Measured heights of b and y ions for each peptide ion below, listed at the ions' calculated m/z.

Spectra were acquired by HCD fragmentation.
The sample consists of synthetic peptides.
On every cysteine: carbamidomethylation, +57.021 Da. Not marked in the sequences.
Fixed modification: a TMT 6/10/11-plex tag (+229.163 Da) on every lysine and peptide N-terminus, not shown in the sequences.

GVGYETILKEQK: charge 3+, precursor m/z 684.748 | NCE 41
<peaks>
287.192[100] = b1
376.276[83] = y1
386.260[71] = b2
443.282[68] = b3
495.821[26] = y4²⁺
504.334[83] = y2
552.363[30] = y5²⁺
606.345[59] = b4
608.905[15] = y6²⁺
633.377[90] = y3
659.429[26] = y7²⁺
710.434[29] = b9²⁺
723.950[11] = y8²⁺
735.387[96] = b5
774.956[21] = b10²⁺
805.482[9] = y9²⁺
833.993[29] = y10²⁺
836.435[90] = b6
838.985[12] = b11²⁺
883.527[9] = y11²⁺
990.635[31] = y4
1062.603[38] = b8
1103.719[23] = y5
1216.803[8] = y6
1317.851[8] = y7
1419.861[2] = b9
1446.893[4] = y8
1609.957[2] = y9
</peaks>

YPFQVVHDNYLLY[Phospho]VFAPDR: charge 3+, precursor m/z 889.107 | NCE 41
<peaks>
175.119[63] = y1
290.146[5] = y2
387.199[39] = y3
393.234[100] = b1
458.236[22] = y4
490.286[6] = b2
550.808[5] = b7²⁺
605.304[17] = y5
608.322[23] = b8²⁺
637.355[49] = b3
665.343[18] = b9²⁺
704.373[11] = y6
746.875[12] = b10²⁺
765.413[98] = b4
803.417[8] = b11²⁺
864.482[53] = b5
947.402[12] = y7
963.550[34] = b6
1060.486[18] = y8
1173.570[10] = y9
1336.634[5] = y10
</peaks>

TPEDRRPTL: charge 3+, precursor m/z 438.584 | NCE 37
<peaks>
132.102[15] = y1
233.150[6] = y2
321.706[65] = y5²⁺
330.202[9] = y3
331.218[100] = b1
379.219[65] = y6²⁺
414.724[10] = b5²⁺
486.303[8] = y4
492.267[17] = y8²⁺
492.775[13] = b6²⁺
557.313[41] = b3
642.405[2] = y5
672.340[20] = b4
828.441[1] = b5
</peaks>

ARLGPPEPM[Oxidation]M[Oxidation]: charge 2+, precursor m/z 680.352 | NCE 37
<peaks>
166.053[18] = y1
301.207[7] = b1
313.089[15] = y2
362.737[25] = b5²⁺
410.141[34] = y3
411.263[29] = b6²⁺
457.308[18] = b2
475.785[100] = b7²⁺
524.311[69] = b8²⁺
570.393[5] = b3
597.829[11] = b9²⁺
627.414[19] = b4
724.467[5] = b5
733.290[1] = y6
821.519[5] = b6
950.562[90] = b7
</peaks>

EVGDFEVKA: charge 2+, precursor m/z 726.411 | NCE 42
<peaks>
359.213[100] = b1
447.313[46] = y2
458.281[24] = b2
515.303[8] = b3
546.381[29] = y3
630.330[85] = b4
675.424[7] = y4
681.887[2] = b8²⁺
777.398[20] = b5
822.492[15] = y5
906.441[45] = b6
937.519[4] = y6
994.541[10] = y7
1005.509[8] = b7
1093.609[8] = y8
</peaks>

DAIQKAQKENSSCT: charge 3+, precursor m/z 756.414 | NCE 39
<peaks>
120.066[3] = y1
280.096[18] = y2
345.197[100] = b1
367.128[2] = y3
416.234[74] = b2
507.821[28] = b5²⁺
529.318[51] = b3
543.340[15] = b6²⁺
607.369[15] = b7²⁺
657.377[32] = b4
785.998[3] = b8²⁺
805.932[4] = y10²⁺
869.962[4] = y11²⁺
907.541[5] = b10²⁺
926.504[4] = y12²⁺
951.057[2] = b11²⁺
962.022[6] = y13²⁺
1014.635[6] = b5
1054.504[10] = y7
1085.672[4] = b6
1182.562[6] = y8
1213.730[4] = b7
1253.599[9] = y9
</peaks>

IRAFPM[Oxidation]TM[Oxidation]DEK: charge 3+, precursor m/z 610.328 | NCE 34
<peaks>
250.181[19] = b2²⁺
285.700[15] = b3²⁺
310.676[2] = y3²⁺
343.254[7] = b1
359.234[38] = b4²⁺
376.276[62] = y1
384.194[9] = y4²⁺
407.760[32] = b5²⁺
434.718[10] = y5²⁺
481.278[28] = b6²⁺
505.318[100] = y2
531.802[19] = b7²⁺
556.762[14] = y7²⁺
570.393[4] = b3
605.320[46] = b8²⁺
620.345[62] = y3
662.833[10] = b9²⁺
717.461[10] = b4
727.354[2] = b10²⁺
743.865[2] = y10²⁺
767.381[14] = y4
868.428[6] = y5
961.549[2] = b6
</peaks>

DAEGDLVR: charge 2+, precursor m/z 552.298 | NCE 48
<peaks>
175.119[100] = y1
274.187[9] = y2
345.197[34] = b1
387.271[54] = y3
416.234[17] = b2
502.298[2] = y4
545.277[17] = b3
559.320[13] = y5
602.298[13] = b4
688.362[2] = y6
717.325[92] = b5
759.400[18] = y7
830.409[5] = b6
</peaks>

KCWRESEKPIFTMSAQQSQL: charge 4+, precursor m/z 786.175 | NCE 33
<peaks>
132.102[6] = y1
260.160[13] = y2
294.218[3] = b1²⁺
347.193[7] = y3
545.323[4] = b4²⁺
587.428[6] = b1
598.010[6] = b8³⁺
609.845[3] = b5²⁺
717.078[18] = b11³⁺
717.882[7] = b7²⁺
750.761[39] = b12³⁺
794.441[48] = b13³⁺
823.451[91] = b14³⁺
847.130[75] = b15³⁺
889.817[100] = b16³⁺
896.511[8] = b8²⁺
932.503[40] = b17³⁺
961.514[16] = b18³⁺
962.506[5] = y15²⁺
1001.579[5] = b10²⁺
1191.157[4] = b13²⁺
1234.673[4] = b14²⁺
1270.192[5] = b15²⁺
1334.221[5] = b16²⁺
</peaks>